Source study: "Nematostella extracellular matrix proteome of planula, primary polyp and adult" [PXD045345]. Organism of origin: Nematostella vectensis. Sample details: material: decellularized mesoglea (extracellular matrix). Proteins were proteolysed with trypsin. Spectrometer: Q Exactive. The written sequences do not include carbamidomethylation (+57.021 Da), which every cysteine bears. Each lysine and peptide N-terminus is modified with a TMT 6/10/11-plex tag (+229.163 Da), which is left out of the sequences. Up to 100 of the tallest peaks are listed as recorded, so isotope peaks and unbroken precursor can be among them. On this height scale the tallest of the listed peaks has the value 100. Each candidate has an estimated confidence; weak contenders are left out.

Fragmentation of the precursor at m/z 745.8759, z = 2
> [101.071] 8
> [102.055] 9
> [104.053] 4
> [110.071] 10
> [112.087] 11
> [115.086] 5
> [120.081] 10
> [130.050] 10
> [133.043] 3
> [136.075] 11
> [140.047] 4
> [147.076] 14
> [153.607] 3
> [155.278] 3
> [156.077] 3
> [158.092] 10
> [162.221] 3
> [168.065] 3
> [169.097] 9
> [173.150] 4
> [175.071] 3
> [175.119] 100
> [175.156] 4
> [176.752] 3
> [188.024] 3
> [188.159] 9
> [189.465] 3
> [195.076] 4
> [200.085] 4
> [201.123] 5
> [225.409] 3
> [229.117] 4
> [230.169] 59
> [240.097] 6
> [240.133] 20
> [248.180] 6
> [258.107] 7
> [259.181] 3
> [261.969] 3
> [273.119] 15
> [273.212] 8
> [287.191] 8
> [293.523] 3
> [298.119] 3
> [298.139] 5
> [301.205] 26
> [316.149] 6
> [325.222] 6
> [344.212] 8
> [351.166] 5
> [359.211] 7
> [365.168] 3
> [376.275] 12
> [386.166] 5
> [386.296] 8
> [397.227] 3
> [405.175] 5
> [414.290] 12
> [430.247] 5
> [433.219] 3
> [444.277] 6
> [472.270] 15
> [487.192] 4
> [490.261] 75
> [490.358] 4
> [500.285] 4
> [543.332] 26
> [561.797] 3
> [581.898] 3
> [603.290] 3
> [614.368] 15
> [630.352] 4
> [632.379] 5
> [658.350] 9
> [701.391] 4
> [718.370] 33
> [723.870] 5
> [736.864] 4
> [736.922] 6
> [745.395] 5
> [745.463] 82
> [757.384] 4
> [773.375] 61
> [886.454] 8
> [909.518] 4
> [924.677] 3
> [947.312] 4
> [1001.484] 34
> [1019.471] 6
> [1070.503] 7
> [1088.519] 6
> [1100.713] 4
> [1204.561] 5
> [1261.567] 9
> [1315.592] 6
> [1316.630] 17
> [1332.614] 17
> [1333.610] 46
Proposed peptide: GGQWDIDSLDR, 0.99
Formula: C61[13C]4H100N17[15N]O22; Mass error: +0.6 ppm; Intensity explained: 48%; Bond coverage: 9 of 10; Protein match: Vacuolar protein sorting-associated protein 45 (NEMVEDRAFT_v1g229729, A7S9U5); Protein positions: 147-157; Taxon: Nematostella vectensis; Precursor neutral mass: 1489.737 Da; Order not shown by the fragments: L9-D10
Peaks accounted for:
mz,ion
175.119,y1
490.261,y4
718.370,y6
1019.471,y8
1204.561,y10
287.191,b1
344.212,b2
472.270,b3
658.350,b4
773.375,b5
886.454,b6
1001.484,b7
1088.519,b8
1316.630,b10
158.092,y1-17
273.119,y2-17
1070.503,b8-18
444.277,a3
630.352,a4
736.864,parent-18^2
201.123,int(SL)
229.117,int(DI)
298.139,int(IDS-18)
316.149,int(IDS)
487.192,int(GQWD)
101.071,immonium Q
112.087,immonium R-17
230.169,whole tag